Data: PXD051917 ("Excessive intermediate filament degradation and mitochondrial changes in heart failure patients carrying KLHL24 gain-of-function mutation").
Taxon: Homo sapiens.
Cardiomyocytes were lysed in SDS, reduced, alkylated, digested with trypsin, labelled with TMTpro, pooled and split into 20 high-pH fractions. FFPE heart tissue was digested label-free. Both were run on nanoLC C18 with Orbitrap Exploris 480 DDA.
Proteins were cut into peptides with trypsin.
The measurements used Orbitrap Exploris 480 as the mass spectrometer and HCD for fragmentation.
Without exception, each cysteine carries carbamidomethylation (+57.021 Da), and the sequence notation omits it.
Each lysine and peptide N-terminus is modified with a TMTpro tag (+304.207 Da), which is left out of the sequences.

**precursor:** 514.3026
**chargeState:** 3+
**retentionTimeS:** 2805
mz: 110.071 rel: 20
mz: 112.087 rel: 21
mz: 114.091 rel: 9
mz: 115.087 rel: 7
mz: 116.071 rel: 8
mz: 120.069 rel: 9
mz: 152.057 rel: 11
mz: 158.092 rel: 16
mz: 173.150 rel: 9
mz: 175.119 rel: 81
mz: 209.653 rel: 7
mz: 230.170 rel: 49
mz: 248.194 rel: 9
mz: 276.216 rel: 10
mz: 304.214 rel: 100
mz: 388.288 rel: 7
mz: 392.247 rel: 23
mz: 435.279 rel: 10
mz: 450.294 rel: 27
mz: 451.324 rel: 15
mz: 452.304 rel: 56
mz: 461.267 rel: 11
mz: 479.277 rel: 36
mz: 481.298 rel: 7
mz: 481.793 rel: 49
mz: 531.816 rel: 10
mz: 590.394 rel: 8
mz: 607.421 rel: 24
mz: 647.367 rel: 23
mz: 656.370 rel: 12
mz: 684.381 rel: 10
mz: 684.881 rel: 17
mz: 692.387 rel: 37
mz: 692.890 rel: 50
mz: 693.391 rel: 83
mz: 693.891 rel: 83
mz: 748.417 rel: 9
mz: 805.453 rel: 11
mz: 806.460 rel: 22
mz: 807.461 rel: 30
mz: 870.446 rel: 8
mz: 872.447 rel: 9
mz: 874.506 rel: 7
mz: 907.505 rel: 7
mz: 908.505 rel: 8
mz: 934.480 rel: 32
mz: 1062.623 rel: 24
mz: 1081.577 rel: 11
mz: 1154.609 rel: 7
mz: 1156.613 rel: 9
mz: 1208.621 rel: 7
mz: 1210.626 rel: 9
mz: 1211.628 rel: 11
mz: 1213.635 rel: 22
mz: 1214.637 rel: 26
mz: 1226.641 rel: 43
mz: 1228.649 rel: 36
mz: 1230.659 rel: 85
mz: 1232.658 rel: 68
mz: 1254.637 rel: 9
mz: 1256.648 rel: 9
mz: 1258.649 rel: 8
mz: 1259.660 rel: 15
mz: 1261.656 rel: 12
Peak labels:
ion	m/z
y1	175.12
y2	607.42
y2++	304.21
y7	1062.62
y7++	531.82
b1	392.25
b2	479.28
b4	647.37
b5	748.42
b7	934.48
y1-NH3	158.09
y2-NH3	590.39
b2-H2O	461.27
immonium R-NH3	112.09
Candidate peptides:
1. SSPATADKR - 99%
Chemical formula: C53[13C]14H115N15[15N]4O21
Theoretical neutral mass: 1539.8866 Da
Precursor error: -0.4 ppm
Matched intensity: 27%
Backbone bonds with an ion: 6 of 8
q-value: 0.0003
Neutral mass: 1539.886 Da
Stretches of unproven order: P3-A4, A6-D7